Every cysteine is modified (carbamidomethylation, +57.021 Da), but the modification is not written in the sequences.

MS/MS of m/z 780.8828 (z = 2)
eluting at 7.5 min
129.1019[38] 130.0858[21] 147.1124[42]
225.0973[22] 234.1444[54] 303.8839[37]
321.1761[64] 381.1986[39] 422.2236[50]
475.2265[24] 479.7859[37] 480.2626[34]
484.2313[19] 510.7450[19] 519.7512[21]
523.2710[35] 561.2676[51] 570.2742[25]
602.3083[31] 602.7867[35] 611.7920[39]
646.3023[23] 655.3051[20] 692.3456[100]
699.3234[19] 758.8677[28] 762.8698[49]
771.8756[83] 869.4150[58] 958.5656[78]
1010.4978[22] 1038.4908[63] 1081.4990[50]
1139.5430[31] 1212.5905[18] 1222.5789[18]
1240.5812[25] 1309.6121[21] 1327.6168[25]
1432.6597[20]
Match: SHRVPDSSTATTSSK 99%
Modified residues: none | Monoisotopic mass: 1559.7540 Da | Explained intensity: 77% | Backbone bonds with an ion: 10 of 14 | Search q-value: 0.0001 | From protein: A-kinase anchor protein SPHKAP (SPHKAP, Q2M3C7) | Location: 817-831 | Measured neutral mass: 1559.751 Da
Assignments:
y1 147.1124
y2 234.1444
y3 321.1761
y4 422.2236
y5 523.2710
y9 869.4150
y11 1081.4990
b2 225.0973
b3 381.1986
b4 480.2626
b6 692.3456
b9++ 484.2313
b10 1038.4908
b10++ 519.7512
b11 1139.5430
b11++ 570.2742
b12 1240.5812
b13 1327.6168
y1-H2O 129.1019
y1-NH3 130.0858
b9-H2O++ 475.2265
b10-H2O++ 510.7450
b11-H2O++ 561.2676
b12-H2O 1222.5789
b12-H2O++ 611.7920
b13-H2O 1309.6121
b13-H2O++ 655.3051
b14-NH3++ 699.3234
a10 1010.4978
a12 1212.5905
precursor-H2O++ 771.8756

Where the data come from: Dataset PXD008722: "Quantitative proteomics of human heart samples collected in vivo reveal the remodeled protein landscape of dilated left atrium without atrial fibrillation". This sample is of Homo sapiens origin. Experimental condition: material: right atrium biopsy; clinical group: mitral valve regurgitation; fraction: 12. Proteins were digested with trypsin. Instrument: Q Exactive; fragmentation: HCD.